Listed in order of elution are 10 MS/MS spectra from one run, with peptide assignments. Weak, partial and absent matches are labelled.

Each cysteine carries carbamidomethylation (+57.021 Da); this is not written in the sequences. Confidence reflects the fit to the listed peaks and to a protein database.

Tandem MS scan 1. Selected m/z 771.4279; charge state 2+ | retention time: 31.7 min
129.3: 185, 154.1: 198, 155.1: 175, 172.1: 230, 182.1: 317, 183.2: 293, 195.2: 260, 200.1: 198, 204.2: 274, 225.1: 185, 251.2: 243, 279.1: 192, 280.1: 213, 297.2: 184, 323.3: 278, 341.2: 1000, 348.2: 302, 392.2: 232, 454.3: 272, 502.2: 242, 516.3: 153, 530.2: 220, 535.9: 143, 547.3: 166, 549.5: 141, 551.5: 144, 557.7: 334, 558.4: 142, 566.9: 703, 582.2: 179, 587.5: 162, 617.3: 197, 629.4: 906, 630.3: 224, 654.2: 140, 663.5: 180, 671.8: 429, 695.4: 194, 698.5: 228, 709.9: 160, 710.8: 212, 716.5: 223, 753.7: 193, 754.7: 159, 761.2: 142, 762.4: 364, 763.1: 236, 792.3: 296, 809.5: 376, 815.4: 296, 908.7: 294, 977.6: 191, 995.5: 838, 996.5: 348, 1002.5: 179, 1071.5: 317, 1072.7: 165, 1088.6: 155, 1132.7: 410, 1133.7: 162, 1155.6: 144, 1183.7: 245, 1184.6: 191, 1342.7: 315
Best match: QAPLHSVVQQLHGK
Probability correct: 0.99
Fragment annotation: 172.1 -> a2; 182.1 -> b2-H2O; 200.1 -> b2; 204.2 -> y2; 279.1 -> b3-H2O; 280.1 -> b3-NH3; 297.2 -> b3; 323.3 -> y3-H2O; 341.2 -> y3; 392.2 -> b4-H2O; 454.3 -> y4; 547.3 -> b5; 566.9 -> y10²⁺; 582.2 -> y5; 617.3 -> b6-NH3; 671.8 -> y12²⁺; 698.5 -> b13²⁺ or y13-H2O²⁺; 716.5 -> b7-NH3; 762.4 -> precursor-H2O²⁺; 809.5 -> y7; 815.4 -> b8-NH3; 908.7 -> y8; 977.6 -> y9-H2O; 995.5 -> y9; 996.5 -> y9+i; 1071.5 -> b10-NH3; 1072.7 -> b10-NH3+i; 1088.6 -> b10; 1132.7 -> y10; 1133.7 -> y10+i; 1183.7 -> b11-H2O; 1342.7 -> y12

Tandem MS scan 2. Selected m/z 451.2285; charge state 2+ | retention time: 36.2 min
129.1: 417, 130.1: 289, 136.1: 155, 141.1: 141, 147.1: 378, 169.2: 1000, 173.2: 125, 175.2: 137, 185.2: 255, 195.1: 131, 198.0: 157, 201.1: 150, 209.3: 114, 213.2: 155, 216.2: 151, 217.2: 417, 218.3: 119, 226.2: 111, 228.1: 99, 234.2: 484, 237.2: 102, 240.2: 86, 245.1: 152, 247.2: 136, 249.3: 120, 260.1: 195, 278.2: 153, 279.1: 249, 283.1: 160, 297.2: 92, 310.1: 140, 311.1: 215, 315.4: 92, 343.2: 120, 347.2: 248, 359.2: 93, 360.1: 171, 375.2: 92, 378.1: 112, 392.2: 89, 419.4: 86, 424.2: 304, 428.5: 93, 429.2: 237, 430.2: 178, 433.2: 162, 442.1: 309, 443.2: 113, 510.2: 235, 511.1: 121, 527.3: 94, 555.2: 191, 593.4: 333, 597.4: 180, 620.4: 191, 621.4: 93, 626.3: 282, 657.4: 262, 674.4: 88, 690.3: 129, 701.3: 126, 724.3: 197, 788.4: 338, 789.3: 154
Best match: LMM(ox)YISK
Probability correct: 0.99
Fragment annotation: 129.1 -> y1-H2O; 136.1 -> imm(Y); 147.1 -> y1; 217.2 -> a2; 234.2 -> y2; 245.1 -> b2; 347.2 -> y3; 392.2 -> b3; 442.1 -> precursor-H2O²⁺; 510.2 -> y4; 555.2 -> b4; 657.4 -> y5; 788.4 -> y6; 789.3 -> y6+i

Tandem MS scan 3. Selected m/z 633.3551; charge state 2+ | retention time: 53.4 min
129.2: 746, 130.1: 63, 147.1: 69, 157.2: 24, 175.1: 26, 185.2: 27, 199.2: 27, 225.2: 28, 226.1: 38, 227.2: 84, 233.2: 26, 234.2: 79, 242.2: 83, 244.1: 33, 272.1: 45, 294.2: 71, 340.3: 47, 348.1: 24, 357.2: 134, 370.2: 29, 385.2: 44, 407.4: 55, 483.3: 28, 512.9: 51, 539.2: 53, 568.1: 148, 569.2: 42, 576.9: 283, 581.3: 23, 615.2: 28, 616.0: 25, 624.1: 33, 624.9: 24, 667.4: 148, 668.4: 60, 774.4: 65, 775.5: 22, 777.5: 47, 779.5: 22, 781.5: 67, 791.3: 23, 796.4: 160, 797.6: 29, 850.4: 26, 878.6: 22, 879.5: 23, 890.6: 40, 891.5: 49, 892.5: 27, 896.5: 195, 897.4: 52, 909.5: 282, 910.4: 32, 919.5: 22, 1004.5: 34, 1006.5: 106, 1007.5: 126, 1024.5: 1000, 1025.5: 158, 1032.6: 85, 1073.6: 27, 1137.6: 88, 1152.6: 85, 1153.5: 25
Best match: unassigned

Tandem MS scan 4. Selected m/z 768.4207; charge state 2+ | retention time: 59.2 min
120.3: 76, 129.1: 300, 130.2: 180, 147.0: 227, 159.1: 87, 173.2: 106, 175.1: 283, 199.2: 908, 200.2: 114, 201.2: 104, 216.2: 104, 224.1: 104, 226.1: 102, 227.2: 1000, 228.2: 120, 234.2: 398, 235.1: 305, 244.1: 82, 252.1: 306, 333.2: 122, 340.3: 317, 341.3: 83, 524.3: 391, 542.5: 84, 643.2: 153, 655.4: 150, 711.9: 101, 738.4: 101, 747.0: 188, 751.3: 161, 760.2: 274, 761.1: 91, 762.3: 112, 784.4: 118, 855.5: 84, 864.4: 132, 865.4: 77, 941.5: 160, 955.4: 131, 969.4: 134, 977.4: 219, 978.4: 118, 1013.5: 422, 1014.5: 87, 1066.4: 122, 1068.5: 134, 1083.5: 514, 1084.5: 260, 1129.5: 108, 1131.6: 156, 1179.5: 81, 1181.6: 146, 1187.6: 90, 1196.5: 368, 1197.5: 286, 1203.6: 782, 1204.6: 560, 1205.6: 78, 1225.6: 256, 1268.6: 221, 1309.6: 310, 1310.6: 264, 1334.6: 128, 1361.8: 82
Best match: LLLINNAGSLGDVSK with a sodium ion in place of a proton (+21.982 Da); the site is not settled
Probability correct: 0.90
Fragment annotation: 129.1 -> y1-H2O; 147.0 -> y1; 199.2 -> a2; 216.2 -> y2-H2O; 227.2 -> b2; 234.2 -> y2; 333.2 -> y3; 340.3 -> b3; 655.4 -> y13²⁺; 711.9 -> y14²⁺; 784.4 -> y8; 855.5 -> y9; 969.4 -> y10; 1066.4 -> y11-NH3; 1083.5 -> y11; 1084.5 -> y11+i; 1179.5 -> y12-NH3; 1196.5 -> y12; 1197.5 -> y12+i; 1203.6 -> b12; 1204.6 -> b12+i; 1309.6 -> y13; 1310.6 -> y13+i; 1361.8 -> a14

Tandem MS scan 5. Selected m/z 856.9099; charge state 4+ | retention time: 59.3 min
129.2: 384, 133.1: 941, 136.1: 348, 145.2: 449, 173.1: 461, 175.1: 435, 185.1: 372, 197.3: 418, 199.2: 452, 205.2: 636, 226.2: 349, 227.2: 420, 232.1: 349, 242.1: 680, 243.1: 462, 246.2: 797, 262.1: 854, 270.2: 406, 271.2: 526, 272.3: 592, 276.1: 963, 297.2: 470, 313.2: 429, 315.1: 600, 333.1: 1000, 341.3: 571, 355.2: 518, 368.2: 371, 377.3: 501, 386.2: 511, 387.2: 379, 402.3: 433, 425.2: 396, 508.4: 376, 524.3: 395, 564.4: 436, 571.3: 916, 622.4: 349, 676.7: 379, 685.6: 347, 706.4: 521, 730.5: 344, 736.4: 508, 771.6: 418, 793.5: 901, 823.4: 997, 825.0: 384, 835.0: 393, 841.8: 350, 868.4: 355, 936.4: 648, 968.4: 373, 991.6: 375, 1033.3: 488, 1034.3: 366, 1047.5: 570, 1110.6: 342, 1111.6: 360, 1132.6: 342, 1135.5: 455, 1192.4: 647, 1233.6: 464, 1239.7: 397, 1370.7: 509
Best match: TACIQSENN(deam)GAALLSAHVGHSVAAQISNNMTEK
Probability correct: 0.65
Other candidates: TACIQSEN(deam)NGAALLSAHVGHSVAAQISNNMTEK - 0.10; TACIQSENNGAALLSAHVGHSVAAQISNNMTEK isolated at M+1 - 0.05
Fragment annotation (top candidate): 145.2 -> a2; 173.1 -> b2; 276.1 -> y2; 315.1 -> b3-H2O; 333.1 -> b3; 377.3 -> y3; 508.4 -> y4; 622.4 -> y5; 736.4 -> y6; 823.4 -> y7; 936.4 -> y8; 1047.5 -> y20²⁺; 1135.5 -> y10

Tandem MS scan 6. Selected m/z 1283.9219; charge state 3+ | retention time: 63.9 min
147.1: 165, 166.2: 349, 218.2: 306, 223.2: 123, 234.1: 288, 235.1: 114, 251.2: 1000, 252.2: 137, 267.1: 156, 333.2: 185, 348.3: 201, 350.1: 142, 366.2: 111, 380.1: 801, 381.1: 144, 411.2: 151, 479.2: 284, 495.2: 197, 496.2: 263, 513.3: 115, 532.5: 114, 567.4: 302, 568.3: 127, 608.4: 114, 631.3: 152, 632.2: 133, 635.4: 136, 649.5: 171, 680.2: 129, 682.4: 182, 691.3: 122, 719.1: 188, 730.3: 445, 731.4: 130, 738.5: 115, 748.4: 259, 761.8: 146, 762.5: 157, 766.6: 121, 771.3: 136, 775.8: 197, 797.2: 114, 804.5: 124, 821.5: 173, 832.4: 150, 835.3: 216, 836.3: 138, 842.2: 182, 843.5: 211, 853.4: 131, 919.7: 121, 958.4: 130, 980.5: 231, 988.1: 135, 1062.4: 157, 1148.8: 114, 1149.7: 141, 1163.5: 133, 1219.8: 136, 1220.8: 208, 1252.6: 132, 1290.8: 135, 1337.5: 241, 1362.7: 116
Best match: IHEVSTVSHADADCFVCVFLSHGEGNHIYAYDAK isolated at M+1
Probability correct: 0.90
Other candidates: IHEVSTVSHADADCFVCVFLSHGEGN(deam)HIYAYDAK - 0.10
The extra dalton could be deamidation or an isotope peak.
Fragment annotation (top candidate): 147.1 -> y1; 218.2 -> y2; 223.2 -> a2; 251.2 -> b2; 333.2 -> y3; 380.1 -> b3; 381.1 -> b3+i; 479.2 -> b4; 496.2 -> y4; 567.4 -> y5; 568.3 -> y5+i; 730.3 -> y6; 731.4 -> y6+i; 748.4 -> b7-H2O; 761.8 -> b14²⁺; 835.3 -> b15²⁺ or b8-H2O; 843.5 -> y7; 853.4 -> b8; 980.5 -> y8; 1337.5 -> y12 or y23²⁺; 1362.7 -> b13

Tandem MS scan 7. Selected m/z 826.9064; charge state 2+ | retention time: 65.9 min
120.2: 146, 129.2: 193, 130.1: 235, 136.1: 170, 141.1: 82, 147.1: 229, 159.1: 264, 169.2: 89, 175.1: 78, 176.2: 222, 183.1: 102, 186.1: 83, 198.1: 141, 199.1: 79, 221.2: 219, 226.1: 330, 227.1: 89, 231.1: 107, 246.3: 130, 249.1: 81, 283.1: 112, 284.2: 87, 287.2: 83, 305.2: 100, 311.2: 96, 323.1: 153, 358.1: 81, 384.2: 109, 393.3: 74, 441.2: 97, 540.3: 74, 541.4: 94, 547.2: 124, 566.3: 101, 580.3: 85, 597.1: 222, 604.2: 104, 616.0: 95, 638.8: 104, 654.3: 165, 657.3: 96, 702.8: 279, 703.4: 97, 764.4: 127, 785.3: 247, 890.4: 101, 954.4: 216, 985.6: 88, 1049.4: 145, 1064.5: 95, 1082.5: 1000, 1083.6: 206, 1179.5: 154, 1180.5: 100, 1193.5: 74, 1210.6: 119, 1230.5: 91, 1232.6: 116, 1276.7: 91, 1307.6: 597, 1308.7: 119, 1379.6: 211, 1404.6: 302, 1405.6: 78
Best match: FTPPQPAEPWSFVK with a sodium ion in place of a proton (+21.982 Da) (unlocalised)
Probability correct: 0.90
Fragment annotation: 130.1 -> y1-NH3; 147.1 -> y1; 159.1 -> imm(W); 221.2 -> a2; 231.1 -> b2-H2O; 246.3 -> y2; 249.1 -> b2; 393.3 -> y3; 654.3 -> y11²⁺; 702.8 -> y12²⁺; 890.4 -> b8; 985.6 -> y8; 1064.5 -> y9-H2O; 1082.5 -> y9; 1083.6 -> y9+i; 1193.5 -> y10-NH3; 1210.6 -> y10; 1232.6 -> a11; 1307.6 -> y11; 1308.7 -> y11+i; 1379.6 -> a12; 1404.6 -> y12; 1405.6 -> y12+i

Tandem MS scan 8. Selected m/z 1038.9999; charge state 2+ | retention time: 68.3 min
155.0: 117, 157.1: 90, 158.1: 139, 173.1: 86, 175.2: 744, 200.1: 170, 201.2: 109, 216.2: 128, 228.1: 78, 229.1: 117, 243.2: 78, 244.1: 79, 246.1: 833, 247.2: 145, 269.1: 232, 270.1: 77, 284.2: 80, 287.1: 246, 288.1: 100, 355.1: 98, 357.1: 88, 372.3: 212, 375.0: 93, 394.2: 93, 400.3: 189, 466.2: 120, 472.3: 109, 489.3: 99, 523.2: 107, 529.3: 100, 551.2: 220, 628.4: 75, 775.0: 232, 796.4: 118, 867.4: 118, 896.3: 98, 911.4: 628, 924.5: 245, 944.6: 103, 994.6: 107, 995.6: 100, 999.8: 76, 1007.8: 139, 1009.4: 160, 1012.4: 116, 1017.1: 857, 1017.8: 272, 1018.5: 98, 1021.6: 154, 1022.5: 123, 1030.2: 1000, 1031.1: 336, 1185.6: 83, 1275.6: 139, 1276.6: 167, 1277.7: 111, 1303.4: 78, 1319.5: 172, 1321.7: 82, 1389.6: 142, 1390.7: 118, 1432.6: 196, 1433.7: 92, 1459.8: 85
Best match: not identified

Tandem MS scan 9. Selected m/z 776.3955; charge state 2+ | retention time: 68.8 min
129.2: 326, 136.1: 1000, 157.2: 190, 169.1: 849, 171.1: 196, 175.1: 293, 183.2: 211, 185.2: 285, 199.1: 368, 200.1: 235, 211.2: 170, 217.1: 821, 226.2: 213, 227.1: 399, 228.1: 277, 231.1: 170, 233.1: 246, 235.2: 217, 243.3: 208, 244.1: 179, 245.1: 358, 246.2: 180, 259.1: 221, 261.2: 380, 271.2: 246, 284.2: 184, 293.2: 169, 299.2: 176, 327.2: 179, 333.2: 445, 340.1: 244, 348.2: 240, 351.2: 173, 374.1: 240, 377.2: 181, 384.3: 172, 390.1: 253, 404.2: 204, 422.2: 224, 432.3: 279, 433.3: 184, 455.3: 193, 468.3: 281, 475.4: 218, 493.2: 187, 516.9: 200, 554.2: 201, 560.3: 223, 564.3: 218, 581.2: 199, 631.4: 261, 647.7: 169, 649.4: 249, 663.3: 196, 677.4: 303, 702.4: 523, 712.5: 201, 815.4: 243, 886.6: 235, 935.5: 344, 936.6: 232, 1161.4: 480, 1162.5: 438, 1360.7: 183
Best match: LMEEYAIAAQVWK
Probability correct: 0.99
Fragment annotation: 129.2 -> y1-H2O; 136.1 -> imm(Y); 217.1 -> a2; 227.1 -> b2-H2O; 245.1 -> b2; 333.2 -> y2; 374.1 -> b3; 432.3 -> y3; 560.3 -> y4; 631.4 -> y5; 702.4 -> y6; 815.4 -> y7; 886.6 -> y8

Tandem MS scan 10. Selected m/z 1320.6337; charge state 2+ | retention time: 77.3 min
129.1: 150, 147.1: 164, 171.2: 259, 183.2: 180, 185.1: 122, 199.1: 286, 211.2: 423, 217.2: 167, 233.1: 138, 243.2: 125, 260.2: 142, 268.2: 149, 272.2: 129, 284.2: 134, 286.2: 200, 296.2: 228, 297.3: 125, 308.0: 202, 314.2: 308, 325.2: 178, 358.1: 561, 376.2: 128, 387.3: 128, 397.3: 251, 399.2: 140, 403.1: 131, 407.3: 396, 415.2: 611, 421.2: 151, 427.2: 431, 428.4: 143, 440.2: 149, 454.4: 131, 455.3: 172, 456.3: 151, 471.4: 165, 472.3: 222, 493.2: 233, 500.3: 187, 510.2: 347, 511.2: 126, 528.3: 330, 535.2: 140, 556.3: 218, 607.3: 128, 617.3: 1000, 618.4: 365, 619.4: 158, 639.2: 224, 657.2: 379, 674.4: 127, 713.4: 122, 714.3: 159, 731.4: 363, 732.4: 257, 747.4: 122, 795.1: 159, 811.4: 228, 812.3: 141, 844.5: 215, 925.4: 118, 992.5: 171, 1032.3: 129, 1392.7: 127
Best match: TPSELECSQTN(deam)GALCFINPLFLK
Probability correct: 0.90
Fragment annotation: 129.1 -> y1-H2O; 147.1 -> y1; 171.2 -> a2; 199.1 -> b2; 243.2 -> y2-NH3; 260.2 -> y2; 268.2 -> b3-H2O; 286.2 -> b3; 407.3 -> y3; 415.2 -> b4; 500.3 -> a5; 510.2 -> b5-H2O; 511.2 -> b5-H2O+i; 528.3 -> b5; 617.3 -> y5; 618.4 -> y5+i; 639.2 -> b6-H2O; 657.2 -> b6; 713.4 -> y6-H2O; 731.4 -> y6; 844.5 -> y7; 992.5 -> y17²⁺; 1032.3 -> b9; 1392.7 -> y12

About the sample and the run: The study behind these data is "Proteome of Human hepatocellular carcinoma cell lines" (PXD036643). The sample is from Homo sapiens. Proteomic profiling of nine commonly used hepatocellular carcinoma cell lines, with each cell line's digest fractionated by high-pH reversed-phase chromatography into six fractions and analysed by data-dependent LC-MS/MS. The aim is a proteome overview of the cell lines and a spectral library for DIA quantification. The runs here are the six fractions of one replicate of the HCCLM3 cell line. Recorded for this sample: run type: fraction series; strain: HCCLM3; material: cultured cells; health: hepatocellular carcinoma; medium: DMEM with 10% fetal bovine serum; extract: whole-cell lysate tryptic peptides, high-pH reversed-phase fractionated; fraction: 6. Proteins were proteolysed with trypsin. Instrument: Q Exactive HF; fragmentation: HCD. MS2 resolution: low (0.5 m/z tolerance).